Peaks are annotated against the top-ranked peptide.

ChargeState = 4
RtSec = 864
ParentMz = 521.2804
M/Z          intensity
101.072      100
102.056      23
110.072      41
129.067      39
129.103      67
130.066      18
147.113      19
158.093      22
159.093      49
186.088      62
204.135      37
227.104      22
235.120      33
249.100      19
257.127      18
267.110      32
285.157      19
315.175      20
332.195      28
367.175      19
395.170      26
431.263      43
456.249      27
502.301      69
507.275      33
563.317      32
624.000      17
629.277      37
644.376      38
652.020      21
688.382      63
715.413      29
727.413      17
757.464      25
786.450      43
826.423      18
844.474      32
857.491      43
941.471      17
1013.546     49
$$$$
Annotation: y1 = 147.113, y2 = 204.135, y3 = 332.195, y4 = 431.263, y5 = 502.301, y6 = 688.382, y9 = 1013.546, y9²⁺ = 507.275, y13²⁺ = 727.413, y15²⁺ = 844.474, y15³⁺ = 563.317, y17³⁺ = 652.020, b2 = 129.067, b4 = 395.170, b6 = 629.277, b9 = 941.471, b15²⁺ = 826.423, y1-H2O = 129.103, a2 = 101.072, a4 = 367.175, int. PE = 227.104, int. HP = 235.120, int. EH-H2O = 249.100, int. EH = 267.110, int. VQG = 285.157, Imm-E = 102.056, Imm-H = 110.072, Imm-W = 159.093
Top candidate: GAEHPHLAQKPEVWAVQGK
Certainty: 0.99
Formula: C94H144N28O26
Theoretical neutral mass: 2081.0807 Da
Matched intensity: 73%
Backbone bonds with an ion: 11 of 18
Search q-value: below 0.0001
Species: Acididesulfobacillus acetoxydans
Residues the ladder does not order: G1-A2, E3-H4, P5-H6, L7-Q9, P11-V13
Another precursor seems to contribute: NAAAGLNLGGGK (2+, m/z 521.79): b2 = 186.088, b3 = 257.127, y8 = 715.413, y9 = 786.450, y10 = 857.491

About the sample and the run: Species: Acididesulfobacillus acetoxydans. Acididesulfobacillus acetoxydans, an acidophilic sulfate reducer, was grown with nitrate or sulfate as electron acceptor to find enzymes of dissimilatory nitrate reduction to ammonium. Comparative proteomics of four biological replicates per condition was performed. Conditions of this sample: strain: DSM 29876; material: cells; medium: anoxic basal medium with glycerol and yeast extract; time: mid-exponential phase; treatment: nitrate as electron acceptor (20 mM nitrate). The protein sample was treated with trypsin for digestion. Fragmentation by HCD; spectra measured on Orbitrap Exploris 480.